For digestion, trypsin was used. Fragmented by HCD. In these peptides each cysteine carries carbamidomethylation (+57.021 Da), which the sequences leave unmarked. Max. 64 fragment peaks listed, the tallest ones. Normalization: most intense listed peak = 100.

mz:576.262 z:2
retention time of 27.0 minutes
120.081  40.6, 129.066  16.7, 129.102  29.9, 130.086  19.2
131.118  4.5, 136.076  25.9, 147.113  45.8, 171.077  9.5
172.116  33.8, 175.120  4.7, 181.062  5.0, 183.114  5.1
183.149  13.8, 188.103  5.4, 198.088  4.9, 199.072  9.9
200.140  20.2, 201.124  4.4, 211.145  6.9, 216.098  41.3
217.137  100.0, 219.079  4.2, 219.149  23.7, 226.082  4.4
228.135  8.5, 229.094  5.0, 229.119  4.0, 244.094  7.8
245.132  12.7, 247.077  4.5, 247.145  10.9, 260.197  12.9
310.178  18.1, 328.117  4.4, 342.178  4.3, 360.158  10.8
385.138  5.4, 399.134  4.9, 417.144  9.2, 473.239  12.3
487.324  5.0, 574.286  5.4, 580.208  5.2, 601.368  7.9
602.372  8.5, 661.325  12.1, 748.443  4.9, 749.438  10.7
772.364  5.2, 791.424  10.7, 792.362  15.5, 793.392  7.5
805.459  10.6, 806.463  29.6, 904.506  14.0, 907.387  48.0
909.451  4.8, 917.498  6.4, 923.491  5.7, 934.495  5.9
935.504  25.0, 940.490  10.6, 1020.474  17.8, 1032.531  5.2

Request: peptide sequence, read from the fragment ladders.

With m/z 576.262 and charge 2+, the precursor has a neutral mass of 1150.509 Da.

The y ladder begins at 19.018 (water plus a proton) and is read from the C-terminus:
y1 147.113: +128.095 = K
y2 310.178: +163.065 = Y
y3 473.239: +163.061 = Y
y4 574.286: +101.047 = T
y5 661.325: +87.039 = S
y6 792.362: +131.037 = M
y7 907.387: +115.025 = D
y8 1020.474: +113.087 = L/I
Taking the last y ion from MH+ leaves 131.04 = M

b-ion ladder, read starting at the N-terminus, from a single proton (1.007):
b2 245.132: +244.125 = possibly F + P, or L/I + M (order not shown)
b3 360.158: +115.026 = D

The peptide comes out as MLDMSTYYK, calculated mass 1150.504 Da. The steps do not tell L from I, so the letters chosen there are not shown by the ladders.

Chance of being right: 99%
Fragment matches: 147.113 is y(1); 310.178 is y(2); 473.239 is y(3); 574.286 is y(4); 661.325 is y(5); 792.362 is y(6); 907.387 is y(7); 1020.474 is y(8); 245.132 is b(2); 360.158 is b(3); 129.102 is y(1)-H2O; 130.086 is y(1)-NH3; 217.137 is a(2); 136.076 is imm(Y)
Looks chimeric with: TNEGFNNILK/2 at m/z 575.30, with 216.098 is b(2); 260.197 is y(2); 487.324 is y(4); 601.368 is y(5); 805.459 is y(7); 934.495 is y(8)